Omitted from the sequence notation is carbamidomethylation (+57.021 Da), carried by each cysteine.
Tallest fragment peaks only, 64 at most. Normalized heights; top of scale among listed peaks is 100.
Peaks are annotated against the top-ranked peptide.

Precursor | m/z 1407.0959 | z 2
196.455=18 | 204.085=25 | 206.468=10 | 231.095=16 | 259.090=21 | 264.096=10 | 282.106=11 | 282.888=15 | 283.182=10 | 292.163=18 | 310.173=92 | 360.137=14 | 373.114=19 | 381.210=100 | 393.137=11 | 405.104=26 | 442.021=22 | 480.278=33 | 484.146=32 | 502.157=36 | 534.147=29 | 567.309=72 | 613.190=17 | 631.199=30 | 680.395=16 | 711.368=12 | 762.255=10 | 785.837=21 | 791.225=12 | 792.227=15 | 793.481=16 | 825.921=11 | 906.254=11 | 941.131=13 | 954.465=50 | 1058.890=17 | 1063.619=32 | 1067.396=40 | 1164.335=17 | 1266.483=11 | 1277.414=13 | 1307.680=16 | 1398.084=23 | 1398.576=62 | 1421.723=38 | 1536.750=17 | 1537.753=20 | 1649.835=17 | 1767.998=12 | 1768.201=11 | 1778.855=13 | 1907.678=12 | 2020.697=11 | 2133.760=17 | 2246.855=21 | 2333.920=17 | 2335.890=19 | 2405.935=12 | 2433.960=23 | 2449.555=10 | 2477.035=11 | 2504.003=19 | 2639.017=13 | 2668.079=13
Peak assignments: [(310.173, "y2 +YK"), (381.210, "y3 +A"), (480.278, "y4 +V"), (567.309, "y5 +S"), (680.395, "y6 +L"), (793.481, "y7 +L"), (1063.619, "y9 +RN"), (1307.680, "y11 +ED"), (1421.723, "y12 +N"), (711.368, "y12^2"), (1536.750, "y13 +D"), (1649.835, "y14 +L"), (954.465, "y16^2 +EE"), (373.114, "b3 +(pyro)-QCT"), (502.157, "b4 +E"), (631.199, "b5 +E"), (791.225, "b6 +C"), (906.254, "b7 +D"), (1164.335, "b9 +EE"), (1277.414, "b10 +L"), (2020.697, "b16"), (2133.760, "b17 +L"), (1067.396, "b17^2"), (2246.855, "b18 +L"), (2504.003, "b21 +SVA"), (292.163, "y2-H2O"), (484.146, "b4-H2O"), (613.190, "b5-H2O"), (1058.890, "b17-NH3^2"), (1398.084, "parent-H2O^2"), (1398.576, "parent-NH3^2"), (231.095, "internal TE"), (259.090, "internal EE"), (360.137, "internal TEE"), (405.104, "internal ECD"), (534.147, "internal EECD"), (1537.753, "y13 isotope")]
First choice: (pyro)-QCTEECDEELDNEDRNLLSVAYK (firm)
Elemental formula: C114H177N31O48S2; Error: -1.1 ppm; Cleavages seen: 16 of 22; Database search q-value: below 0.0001; Taxon: Sparus aurata

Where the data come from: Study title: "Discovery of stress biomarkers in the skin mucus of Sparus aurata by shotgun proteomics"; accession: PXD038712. The sample was sourced from Sparus aurata. Sample details: material: skin mucus; treatment: hypoxia. Proteolysis was carried out with trypsin. The mass spectrometer used for acquisition was Q Exactive.